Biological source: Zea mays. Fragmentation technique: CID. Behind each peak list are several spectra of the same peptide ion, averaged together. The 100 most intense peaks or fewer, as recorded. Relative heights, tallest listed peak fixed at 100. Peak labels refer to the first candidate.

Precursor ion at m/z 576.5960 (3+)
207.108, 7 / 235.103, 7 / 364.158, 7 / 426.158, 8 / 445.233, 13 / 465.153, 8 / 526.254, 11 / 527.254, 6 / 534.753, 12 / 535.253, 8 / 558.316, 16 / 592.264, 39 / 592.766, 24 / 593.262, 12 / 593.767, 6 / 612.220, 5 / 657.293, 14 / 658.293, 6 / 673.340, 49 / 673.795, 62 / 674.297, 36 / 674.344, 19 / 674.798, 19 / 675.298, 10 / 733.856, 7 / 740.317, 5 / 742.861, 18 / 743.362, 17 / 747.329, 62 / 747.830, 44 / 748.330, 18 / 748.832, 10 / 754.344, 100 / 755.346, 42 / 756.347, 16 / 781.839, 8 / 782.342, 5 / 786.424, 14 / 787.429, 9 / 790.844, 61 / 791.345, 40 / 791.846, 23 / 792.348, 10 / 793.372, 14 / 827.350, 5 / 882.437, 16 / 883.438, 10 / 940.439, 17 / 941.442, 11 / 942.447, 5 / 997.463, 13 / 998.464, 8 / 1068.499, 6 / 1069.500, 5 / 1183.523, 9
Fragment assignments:
m/z 754.344: y6
m/z 673.795: y11++
m/z 747.329: y12++
m/z 790.844: y13++
m/z 747.830: y12++ isotope
m/z 755.346: y6 isotope
m/z 791.345: y13++ isotope
m/z 592.264: y10++
m/z 674.297: y11++ isotope
m/z 592.766: y10++ isotope
m/z 791.846: y13++ 2nd isotope
m/z 674.798: y11++ 2nd isotope
m/z 748.330: y12++ 2nd isotope
m/z 756.347: y6 2nd isotope
m/z 882.437: y7
m/z 657.293: y5
m/z 997.463: y8
m/z 534.753: y9++
m/z 593.262: y10++ 2nd isotope
m/z 526.254: y4
m/z 748.832: y12++ 3rd isotope
m/z 792.348: y13++ 3rd isotope
m/z 675.298: y11++ 3rd isotope
m/z 883.438: y7 isotope
m/z 1183.523: y10
m/z 426.158: int FYD
m/z 465.153: int YDAD
m/z 998.464: y8 isotope
m/z 781.839: y13-H2O++
m/z 535.253: y9++ isotope
m/z 207.108: a2
m/z 364.158: b3-H2O
m/z 235.103: b2
m/z 593.767: y10++ 3rd isotope
m/z 1068.499: y9
m/z 658.293: y5 isotope
m/z 527.254: y4 isotope
m/z 782.342: y13-H2O++ isotope
m/z 1069.500: y9 isotope
Peptide: FSFYDADKPMYTSR - confident
Bonds covered: 10 of 13; Residues whose order the peaks leave open: Y11-R14